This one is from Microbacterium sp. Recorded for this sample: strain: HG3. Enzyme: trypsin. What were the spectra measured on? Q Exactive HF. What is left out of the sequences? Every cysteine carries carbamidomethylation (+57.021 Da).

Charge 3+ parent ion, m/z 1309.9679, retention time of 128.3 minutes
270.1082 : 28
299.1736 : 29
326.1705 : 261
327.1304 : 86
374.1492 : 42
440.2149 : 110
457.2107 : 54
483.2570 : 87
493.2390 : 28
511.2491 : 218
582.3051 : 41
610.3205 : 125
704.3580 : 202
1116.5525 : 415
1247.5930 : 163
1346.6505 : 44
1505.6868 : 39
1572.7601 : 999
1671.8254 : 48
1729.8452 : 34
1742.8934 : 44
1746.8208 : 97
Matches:
- GGMQPQSFSETLLEGLAPDGGLAVPEVMPTVDGETLER (prob. 90%)
PTMs: none | Molecular formula: C169H271N43O60S2 | Mass error: -2.5 ppm | Intensity explained: 89% | Backbone bonds with an ion: 9 of 37 | Stretches of unproven order: G1-Q4, P5-E14, G15-A17, P18-A23, P25-E26, P29-D32, G33-R38
Fragment assignments: 270.1082 int. PDG, 299.1736 int. GGLA, 326.1705 int. VPE, 327.1304 int. PDGG, 374.1492 b4, 440.2149 int. PDGGL, 457.2107 int. PEVM, 511.2491 int. PDGGLA, 704.3580 y6, 1116.5525 y10, 1247.5930 y11, 1346.6505 y12, 1505.6868 b14, 1572.7601 y14, 1671.8254 y15, 1746.8208 b17